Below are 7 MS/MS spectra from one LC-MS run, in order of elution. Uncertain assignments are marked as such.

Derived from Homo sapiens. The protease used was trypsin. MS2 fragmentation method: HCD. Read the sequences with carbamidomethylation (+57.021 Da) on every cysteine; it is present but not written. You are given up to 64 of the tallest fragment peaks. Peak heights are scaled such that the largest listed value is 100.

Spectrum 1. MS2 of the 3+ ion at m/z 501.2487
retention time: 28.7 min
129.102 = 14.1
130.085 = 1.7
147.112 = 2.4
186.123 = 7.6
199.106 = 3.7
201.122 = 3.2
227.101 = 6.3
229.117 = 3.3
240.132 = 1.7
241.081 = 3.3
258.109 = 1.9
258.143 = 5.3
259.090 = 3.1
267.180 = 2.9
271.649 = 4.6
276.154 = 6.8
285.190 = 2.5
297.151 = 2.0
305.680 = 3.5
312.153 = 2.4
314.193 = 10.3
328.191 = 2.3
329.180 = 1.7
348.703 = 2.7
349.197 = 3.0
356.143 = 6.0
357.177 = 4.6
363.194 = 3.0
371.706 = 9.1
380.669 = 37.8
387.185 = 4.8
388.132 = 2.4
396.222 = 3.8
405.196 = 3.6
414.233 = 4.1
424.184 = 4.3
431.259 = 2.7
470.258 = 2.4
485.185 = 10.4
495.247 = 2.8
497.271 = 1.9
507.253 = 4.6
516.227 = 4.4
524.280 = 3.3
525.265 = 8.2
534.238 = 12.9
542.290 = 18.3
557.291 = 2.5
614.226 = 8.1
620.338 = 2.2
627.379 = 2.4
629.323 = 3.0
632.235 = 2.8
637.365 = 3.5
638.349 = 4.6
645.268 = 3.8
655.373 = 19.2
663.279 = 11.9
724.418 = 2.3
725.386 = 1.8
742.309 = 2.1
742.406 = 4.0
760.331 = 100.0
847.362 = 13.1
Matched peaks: 147.112 is y1 +K | 276.154 is y2 +E | 405.196 is y3 +E | 534.238 is y4 +E | 663.279 is y5 +E | 760.331 is y6 +P | 380.669 is y6++ | 847.362 is y7 +S | 424.184 is y7++ | 186.123 is b2 +GK | 285.190 is b3 +V | 414.233 is b4 +E | 542.290 is b5 +Q | 271.649 is b5++ | 655.373 is b6 +L | 328.191 is b6++ | 742.406 is b7 +S | 371.706 is b7++ | 129.102 is y1-H2O | 130.085 is y1-NH3 | 258.143 is y2-H2O | 387.185 is y3-H2O | 516.227 is y4-H2O | 645.268 is y5-H2O | 267.180 is b3-H2O | 396.222 is b4-H2O | 199.106 is b4-NH3++ | 524.280 is b5-H2O | 525.265 is b5-NH3 | 637.365 is b6-H2O | 638.349 is b6-NH3 | 363.194 is b7-NH3++ | 627.379 is a6 | 495.247 is parent-H2O+++ | 201.122 is LS internal | 227.101 is PE internal | 229.117 is VE internal | 241.081 is EE-H2O internal | 258.109 is EQ internal | 259.090 is EE internal | 329.180 is QLS internal | 356.143 is PEE internal | 357.177 is VEQ internal | 388.132 is EEE internal | 470.258 is VEQL internal | 485.185 is PEEE internal | 614.226 is PEEEE internal
Top hit: GKVEQLSPEEEEK (prob. 99%)

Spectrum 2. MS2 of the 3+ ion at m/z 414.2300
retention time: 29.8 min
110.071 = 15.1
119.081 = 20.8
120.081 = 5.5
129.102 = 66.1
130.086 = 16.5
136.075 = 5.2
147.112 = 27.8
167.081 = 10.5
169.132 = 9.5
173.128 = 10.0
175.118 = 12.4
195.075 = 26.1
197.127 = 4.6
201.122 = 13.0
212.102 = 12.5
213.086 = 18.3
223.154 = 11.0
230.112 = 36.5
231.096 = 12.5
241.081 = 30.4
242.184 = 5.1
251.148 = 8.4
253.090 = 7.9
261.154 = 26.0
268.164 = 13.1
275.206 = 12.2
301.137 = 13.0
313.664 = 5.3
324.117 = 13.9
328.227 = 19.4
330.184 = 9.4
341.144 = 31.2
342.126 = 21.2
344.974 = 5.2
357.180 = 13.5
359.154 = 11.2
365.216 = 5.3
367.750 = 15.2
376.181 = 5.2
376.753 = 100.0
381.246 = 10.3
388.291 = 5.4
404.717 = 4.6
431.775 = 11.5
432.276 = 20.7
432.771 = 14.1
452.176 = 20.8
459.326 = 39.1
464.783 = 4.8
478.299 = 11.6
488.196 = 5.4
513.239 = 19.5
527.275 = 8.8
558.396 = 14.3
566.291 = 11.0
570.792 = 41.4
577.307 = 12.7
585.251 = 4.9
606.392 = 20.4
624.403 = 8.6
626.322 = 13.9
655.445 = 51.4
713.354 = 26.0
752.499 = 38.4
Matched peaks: 147.112 is y1 +K | 275.206 is y2 +K | 388.291 is y3 +L | 459.326 is y4 +A | 558.396 is y5 +V | 655.445 is y6 +P | 328.227 is y6++ | 752.499 is y7 +P | 376.753 is y7++ | 129.102 is y1-H2O | 130.086 is y1-NH3 | 241.081 is b2-H2O | 342.126 is b3-H2O | 231.096 is a2 | 268.164 is PVA internal | 365.216 is PPVA internal | 381.246 is PVAL internal | 478.299 is PPVAL internal | 606.392 is PPVALK internal
Top hit: EETQ[+0.9840]PPVALKK (prob. 85%); EETQPPVALKK picked at isotope +1 (prob. 15%)
A deamidated peptide is hard to tell from a heavier isotope of the unmodified one.

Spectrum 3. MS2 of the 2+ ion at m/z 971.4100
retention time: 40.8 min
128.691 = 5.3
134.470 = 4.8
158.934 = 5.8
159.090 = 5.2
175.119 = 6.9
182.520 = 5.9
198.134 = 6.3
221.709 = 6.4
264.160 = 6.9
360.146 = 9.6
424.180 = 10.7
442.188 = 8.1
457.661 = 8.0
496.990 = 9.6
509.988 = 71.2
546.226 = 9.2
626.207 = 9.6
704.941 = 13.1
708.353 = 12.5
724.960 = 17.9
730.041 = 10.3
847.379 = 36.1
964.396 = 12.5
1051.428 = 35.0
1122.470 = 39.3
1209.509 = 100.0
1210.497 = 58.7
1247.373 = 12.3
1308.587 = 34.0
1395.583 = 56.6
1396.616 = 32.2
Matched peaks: 175.119 is y1 +R | 964.396 is y8 | 1051.428 is y9 +S | 1122.470 is y10 +A | 1209.509 is y11 +S | 1308.587 is y12 +V | 1395.583 is y13 +S | 360.146 is b4 | 546.226 is b5 +W | 159.090 is immonium W
Top hit: SSQGWSVSASDNWGETSR picked at isotope +1 (prob. 60%); SSQ[+0.9840]GWSVSASDNWGETSR (prob. 30%)
A deamidated peptide is hard to tell from a heavier isotope of the unmodified one.

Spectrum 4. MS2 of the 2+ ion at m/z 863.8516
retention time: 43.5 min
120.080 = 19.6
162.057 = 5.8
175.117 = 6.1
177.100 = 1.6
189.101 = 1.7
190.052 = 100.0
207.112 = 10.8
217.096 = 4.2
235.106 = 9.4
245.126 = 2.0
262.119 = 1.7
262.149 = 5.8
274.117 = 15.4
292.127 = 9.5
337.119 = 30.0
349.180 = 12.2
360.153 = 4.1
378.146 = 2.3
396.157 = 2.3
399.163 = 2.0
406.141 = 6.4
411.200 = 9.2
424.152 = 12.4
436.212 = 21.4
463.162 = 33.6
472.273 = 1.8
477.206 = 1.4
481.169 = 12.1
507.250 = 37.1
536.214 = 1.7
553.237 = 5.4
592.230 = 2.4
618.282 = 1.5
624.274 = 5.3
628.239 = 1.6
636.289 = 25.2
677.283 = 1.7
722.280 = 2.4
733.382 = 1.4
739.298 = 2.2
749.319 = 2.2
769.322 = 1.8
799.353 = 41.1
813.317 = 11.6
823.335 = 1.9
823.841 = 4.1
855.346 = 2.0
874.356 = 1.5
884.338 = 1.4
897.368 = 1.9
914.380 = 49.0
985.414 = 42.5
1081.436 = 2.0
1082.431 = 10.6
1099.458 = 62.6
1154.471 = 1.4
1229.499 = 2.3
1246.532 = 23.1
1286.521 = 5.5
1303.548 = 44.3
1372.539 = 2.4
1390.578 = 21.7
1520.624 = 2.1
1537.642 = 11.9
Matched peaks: 175.117 is y1 +R | 262.149 is y2 +S | 349.180 is y3 +S | 436.212 is y4 +S | 507.250 is y5 +A | 636.289 is y6 +E | 799.353 is y7 +Y | 914.380 is y8 +D | 985.414 is y9 +A | 1099.458 is y10 +N | 1246.532 is y11 +F | 1303.548 is y12 +G | 1390.578 is y13 +S | 1537.642 is y14 +F | 769.322 is y14++ | 190.052 is b1 +[+42.0106]-M[+15.9949] | 337.119 is b2 +F | 424.152 is b3 +S | 481.169 is b4 +G | 628.239 is b5 +F | 813.317 is b7 +NA | 245.126 is y2-NH3 | 618.282 is y6-H2O | 1082.431 is y10-NH3 | 1229.499 is y11-NH3 | 1286.521 is y12-NH3 | 1520.624 is y14-NH3 | 360.153 is b3-CH4SO | 406.141 is b3-H2O | 463.162 is b4-H2O | 749.319 is b7-CH4SO | 162.057 is a1 | 396.157 is a3 | 207.112 is FS-CO internal | 217.096 is FS-H2O internal | 235.106 is FS internal | 262.119 is FN internal | 274.117 is FSG-H2O internal | 292.127 is FSG internal | 120.080 is immonium F
Top hit: [+42.0106]-M[+15.9949]FSGFNADYEASSSR (prob. 99%)

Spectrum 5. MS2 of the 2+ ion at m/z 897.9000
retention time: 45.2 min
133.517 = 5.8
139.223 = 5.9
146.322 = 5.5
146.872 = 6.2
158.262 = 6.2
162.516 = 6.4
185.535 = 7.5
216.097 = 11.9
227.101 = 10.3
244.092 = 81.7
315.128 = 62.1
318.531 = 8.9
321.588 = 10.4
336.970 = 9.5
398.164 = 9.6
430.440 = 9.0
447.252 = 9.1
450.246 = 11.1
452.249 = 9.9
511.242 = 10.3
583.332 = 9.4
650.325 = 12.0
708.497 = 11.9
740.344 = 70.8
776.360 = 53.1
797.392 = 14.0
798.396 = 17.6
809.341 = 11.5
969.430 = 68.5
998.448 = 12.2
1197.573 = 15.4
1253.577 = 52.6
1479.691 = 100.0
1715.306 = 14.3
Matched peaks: 450.246 is y3 +FQR | 650.325 is y5 +AE | 797.392 is y6 +F | 969.430 is y8 +GD | 1253.577 is y11 +GNL | 1479.691 is y13 +PE | 740.344 is y13++ | 244.092 is b2 +NE | 315.128 is b3 +A | 216.097 is a2 | 227.101 is PE internal | 398.164 is PEGN internal | 798.396 is y6 isotope
Top hit: NEAPEGNLGDFAEFQR picked at isotope +1 (prob. 90%)

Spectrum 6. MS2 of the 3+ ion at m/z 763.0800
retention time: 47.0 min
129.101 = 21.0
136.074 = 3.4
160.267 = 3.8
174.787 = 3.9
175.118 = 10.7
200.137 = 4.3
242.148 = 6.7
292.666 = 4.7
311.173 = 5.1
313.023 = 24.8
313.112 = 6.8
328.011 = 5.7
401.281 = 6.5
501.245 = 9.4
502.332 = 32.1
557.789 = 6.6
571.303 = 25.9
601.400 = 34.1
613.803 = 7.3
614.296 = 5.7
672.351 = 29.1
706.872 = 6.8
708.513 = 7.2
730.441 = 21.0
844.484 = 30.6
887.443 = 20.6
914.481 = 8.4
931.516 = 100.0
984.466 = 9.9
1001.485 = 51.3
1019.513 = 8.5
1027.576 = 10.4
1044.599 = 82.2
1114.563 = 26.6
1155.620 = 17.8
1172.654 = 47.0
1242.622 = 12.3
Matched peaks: 175.118 is y1 +R | 401.281 is y3 +LL | 502.332 is y4 +T | 601.400 is y5 +V | 730.441 is y6 +E | 844.484 is y7 +N | 931.516 is y8 +S | 1044.599 is y9 +L | 1172.654 is y10 +Q | 200.137 is b2 +KA | 571.303 is b5 +EEL | 672.351 is b6 +T | 887.443 is b8 +SQ | 1001.485 is b9 +N | 501.245 is b9++ | 1114.563 is b10 +I | 557.789 is b10++ | 1242.622 is b11 +Q | 914.481 is y8-NH3 | 1027.576 is y9-NH3 | 1155.620 is y10-NH3 | 311.173 is b3-H2O | 984.466 is b9-NH3 | 242.148 is IQ internal
Top hit: KAEELTSQNIQLSNEVTLLR picked at isotope +1 (prob. 90%)

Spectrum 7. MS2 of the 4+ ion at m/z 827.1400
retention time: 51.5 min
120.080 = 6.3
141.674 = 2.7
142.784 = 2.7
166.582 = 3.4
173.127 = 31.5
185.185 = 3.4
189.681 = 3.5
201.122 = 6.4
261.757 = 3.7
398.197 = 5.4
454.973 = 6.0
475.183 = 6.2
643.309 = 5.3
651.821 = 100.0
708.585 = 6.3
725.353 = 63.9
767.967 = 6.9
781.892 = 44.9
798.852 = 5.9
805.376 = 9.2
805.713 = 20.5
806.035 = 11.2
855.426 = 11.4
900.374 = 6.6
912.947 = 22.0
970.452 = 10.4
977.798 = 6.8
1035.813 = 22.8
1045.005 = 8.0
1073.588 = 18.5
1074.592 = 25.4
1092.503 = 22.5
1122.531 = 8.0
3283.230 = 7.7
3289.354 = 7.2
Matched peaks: 651.821 is y13++ | 725.353 is y14++ +F | 781.892 is y15++ +L | 855.426 is y16++ +F | 912.947 is y17++ +D | 970.452 is y18++ +D | 1092.503 is y20++ +PF | 805.376 is y22+++ +TE | 977.798 is y26+++ | 1035.813 is y28+++ +SS | 201.122 is b2 +SI | 1122.531 is b10 | 798.852 is b14++ | 643.309 is y13-NH3++ | 173.127 is a2 | 475.183 is PFDD internal | 120.080 is immonium F | 805.713 is y22+++ isotope
Top hit: SISSM[+15.9949]ELKTEPFDDFLFPASSRPSGSETAR (prob. 90%)